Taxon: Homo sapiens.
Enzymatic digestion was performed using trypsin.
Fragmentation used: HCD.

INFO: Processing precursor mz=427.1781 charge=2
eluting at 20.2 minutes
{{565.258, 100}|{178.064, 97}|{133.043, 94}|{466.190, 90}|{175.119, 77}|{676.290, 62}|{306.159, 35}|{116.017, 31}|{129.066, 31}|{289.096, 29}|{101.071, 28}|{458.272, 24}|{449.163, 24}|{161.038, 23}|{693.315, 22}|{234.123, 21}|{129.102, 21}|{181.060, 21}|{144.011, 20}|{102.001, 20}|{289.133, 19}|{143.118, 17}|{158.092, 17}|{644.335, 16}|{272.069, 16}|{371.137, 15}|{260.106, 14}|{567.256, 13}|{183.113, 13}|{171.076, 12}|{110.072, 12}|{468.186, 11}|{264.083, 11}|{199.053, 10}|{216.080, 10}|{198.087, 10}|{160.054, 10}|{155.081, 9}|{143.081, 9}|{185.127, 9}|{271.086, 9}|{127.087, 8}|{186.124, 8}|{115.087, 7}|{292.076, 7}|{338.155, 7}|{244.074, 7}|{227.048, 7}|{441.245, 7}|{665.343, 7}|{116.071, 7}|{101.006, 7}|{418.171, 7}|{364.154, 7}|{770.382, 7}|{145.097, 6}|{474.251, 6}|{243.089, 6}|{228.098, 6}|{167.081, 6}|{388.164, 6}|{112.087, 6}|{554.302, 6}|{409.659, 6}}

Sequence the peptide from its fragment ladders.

The precursor m/z of 427.1781 at charge 2+ translates to a neutral mass of 852.342 Da.

Here is the y series, read from the C-terminus and starting from water plus a proton (19.018):
y1 175.119: +156.101 = R
y2 306.159: +131.040 = M
y3 466.190: +160.031 = C(+57.02)
y4 565.258: +99.068 = V
y5 693.315: +128.057 = Q
From the end of the y ladder to the whole peptide (MH+): 160.03 = C(+57.02)

b ladder, starting at 1.007 for a proton, read from the N-terminus:
b2 289.096: +288.089 = a gap that could be C(+57.02) + Q
b3 388.164: +99.068 = V
Step from the final b ion to the whole peptide (MH+ - H2O): 447.17 = a stretch of undetermined residues

Record: peptide C(cam)QVC(cam)MR, matched; mass 852.340 Da, calculated.

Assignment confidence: 99%
Peaks accounted for: 101.071 Imm-Q, 112.087 Imm-R-NH3, 133.043 a1+, 158.092 y1-NH3+, 175.119 y1+, 260.106 VC(cam) internal, 264.083 C(cam)M-CO internal, 271.086 b2-H2O+, 272.069 b2-NH3+, 289.096 b2+, 289.133 y2-NH3+, 292.076 C(cam)M internal, 306.159 y2+, 371.137 b3-NH3+, 388.164 b3+, 418.171 precursor-H2O++, 449.163 y3-NH3+, 466.190 y3+, 565.258 y4+, 676.290 y5-NH3+, 693.315 y5+